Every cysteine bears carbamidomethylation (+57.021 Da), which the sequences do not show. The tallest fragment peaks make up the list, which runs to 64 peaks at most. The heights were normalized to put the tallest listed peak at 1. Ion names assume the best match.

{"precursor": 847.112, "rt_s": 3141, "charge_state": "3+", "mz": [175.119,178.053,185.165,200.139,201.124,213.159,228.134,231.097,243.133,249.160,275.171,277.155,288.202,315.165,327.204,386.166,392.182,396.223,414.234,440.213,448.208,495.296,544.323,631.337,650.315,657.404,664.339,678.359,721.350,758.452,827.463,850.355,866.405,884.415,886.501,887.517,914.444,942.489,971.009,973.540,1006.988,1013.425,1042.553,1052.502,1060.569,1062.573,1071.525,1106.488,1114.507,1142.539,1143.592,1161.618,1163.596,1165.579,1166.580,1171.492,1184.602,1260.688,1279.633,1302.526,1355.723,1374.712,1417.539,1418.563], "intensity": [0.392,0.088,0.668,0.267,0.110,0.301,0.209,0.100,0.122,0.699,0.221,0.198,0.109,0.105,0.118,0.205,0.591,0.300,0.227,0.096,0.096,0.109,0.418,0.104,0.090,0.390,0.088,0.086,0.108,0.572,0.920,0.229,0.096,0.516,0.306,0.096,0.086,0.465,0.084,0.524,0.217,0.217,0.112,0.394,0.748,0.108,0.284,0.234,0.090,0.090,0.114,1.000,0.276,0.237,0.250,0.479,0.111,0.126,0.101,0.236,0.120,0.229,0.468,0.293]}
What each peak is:
175.12 → y1
288.20 → y2
544.32 → y5
657.40 → y6
758.45 → y7
886.50 → y8
973.54 → y9
1060.57 → y10
1161.62 → y11
1260.69 → y12
1374.71 → y13
200.14 → b2
650.32 → b6
721.35 → b7
884.42 → b8
1052.50 → b10
1165.58 → b11
1279.63 → b12
1042.55 → y10-H2O
1143.59 → y11-H2O
866.41 → b8-H2O
201.12 → int(VT)
228.13 → int(IN)
315.17 → int(NVT)
327.20 → int(INV)
396.22 → int(PAIN)
1166.58 → b11 M+1
Best candidate: AKSESFAYPAINVTSSQTLNAALR - 99%
Monoisotopic mass: 2538.3078 Da
Matched intensity: 47%
Bonds covered: 16 of 23
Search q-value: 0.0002
Taxon: Frankia alni
Observed mass: 2538.314 Da

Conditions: This sample is of Frankia alni origin. Proteogenomic comparison of the nitrogen-fixing actinobacterium Frankia alni in symbiosis (Alnus glutinosa root nodules, 21 days after inoculation) with nitrogen-replete pure cultures grown on propionate and ammonium. Proteins were quantified by spectral counting to find those more or less abundant in nodules. Sample details: strain: ACN14a. Digest: trypsin. Measurements were performed with Q Exactive HF as the instrument.